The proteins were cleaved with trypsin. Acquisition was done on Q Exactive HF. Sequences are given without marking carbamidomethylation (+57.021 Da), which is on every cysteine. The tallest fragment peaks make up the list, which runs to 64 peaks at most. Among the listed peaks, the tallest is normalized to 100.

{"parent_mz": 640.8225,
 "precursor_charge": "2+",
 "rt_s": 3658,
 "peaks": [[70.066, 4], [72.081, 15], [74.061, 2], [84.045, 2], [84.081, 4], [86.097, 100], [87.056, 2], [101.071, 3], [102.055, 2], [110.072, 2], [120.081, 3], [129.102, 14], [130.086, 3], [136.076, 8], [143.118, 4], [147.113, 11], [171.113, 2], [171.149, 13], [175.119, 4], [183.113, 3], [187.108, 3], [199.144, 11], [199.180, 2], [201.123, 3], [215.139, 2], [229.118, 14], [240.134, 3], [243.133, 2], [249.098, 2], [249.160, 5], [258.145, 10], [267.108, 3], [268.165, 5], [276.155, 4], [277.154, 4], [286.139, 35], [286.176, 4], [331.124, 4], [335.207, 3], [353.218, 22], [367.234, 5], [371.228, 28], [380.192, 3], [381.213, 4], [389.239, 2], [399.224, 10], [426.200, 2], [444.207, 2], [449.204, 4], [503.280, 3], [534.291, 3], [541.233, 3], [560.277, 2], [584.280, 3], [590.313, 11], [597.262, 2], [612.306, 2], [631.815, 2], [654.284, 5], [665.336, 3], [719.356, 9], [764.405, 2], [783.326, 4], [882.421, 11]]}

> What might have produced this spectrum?
LN[Deamidated]GIYESNLEK [99%]

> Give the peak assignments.
imm. E-H2O 84.05 | imm. K-NH3 84.08 | imm. L/I 86.10 | imm. N 87.06 | imm. E 102.06 | y1-H2O 129.10 | y1-NH3 130.09 | imm. Y 136.08 | int GI-CO 143.12 | y1 147.11 | int GI 171.11 | a2 201.12 | int LE-CO 215.14 | b2 229.12 | int LE 243.13 | int IY-CO 249.16 | a3 258.15 | y2 276.16 | int IY 277.15 | b3 286.14 | int ESN 331.12 | y3-H2O 371.23 | b4-H2O 381.21 | y3 389.24 | b4 399.22 | int ESNL 444.21 | int N[Deamidated]GIY 449.20 | y4 503.28 | y10^2+ 584.28 | y5 590.31 | precursor-H2O^2+ 631.82 | y6 719.36 | y7 882.42

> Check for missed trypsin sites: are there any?
None were missed.

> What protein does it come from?
Glutathione reductase (CNAG_02399, J9VS68), residues 111 to 121.

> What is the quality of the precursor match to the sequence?
Since the calculated m/z is 640.8221, the error works out to +0.7 ppm.

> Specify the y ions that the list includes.
y1, y2, y3, y4, y5, y6, y7 and y10.